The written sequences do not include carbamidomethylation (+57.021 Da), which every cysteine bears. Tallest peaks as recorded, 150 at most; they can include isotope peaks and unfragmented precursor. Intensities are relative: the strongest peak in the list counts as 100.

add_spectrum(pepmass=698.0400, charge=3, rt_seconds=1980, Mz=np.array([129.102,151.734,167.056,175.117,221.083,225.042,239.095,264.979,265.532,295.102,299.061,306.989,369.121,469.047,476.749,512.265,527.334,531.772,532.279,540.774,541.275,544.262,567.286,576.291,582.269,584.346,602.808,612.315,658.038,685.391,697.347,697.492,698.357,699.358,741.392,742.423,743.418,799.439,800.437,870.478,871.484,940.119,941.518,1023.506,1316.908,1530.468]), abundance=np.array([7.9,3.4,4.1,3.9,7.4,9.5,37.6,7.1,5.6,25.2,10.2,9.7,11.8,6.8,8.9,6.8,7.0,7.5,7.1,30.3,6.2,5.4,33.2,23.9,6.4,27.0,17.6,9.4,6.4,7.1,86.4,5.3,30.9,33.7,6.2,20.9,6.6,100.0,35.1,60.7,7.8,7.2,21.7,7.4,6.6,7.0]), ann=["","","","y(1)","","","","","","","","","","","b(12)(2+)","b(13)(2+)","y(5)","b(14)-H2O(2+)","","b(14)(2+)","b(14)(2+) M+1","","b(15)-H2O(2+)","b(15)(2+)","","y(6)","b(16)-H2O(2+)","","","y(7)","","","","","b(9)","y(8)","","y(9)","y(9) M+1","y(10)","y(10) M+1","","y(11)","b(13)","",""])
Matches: {"KASPAGTAGGPGAGAAAGGTGPLAAR": "90%"}
Calculated mass: 2091.0821 Da | Mass error: +7.7 ppm | Order taken from the database: K1-G9, G10-G12, P22-A25

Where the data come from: Derived from Homo sapiens. MS/MS fragmentation: HCD.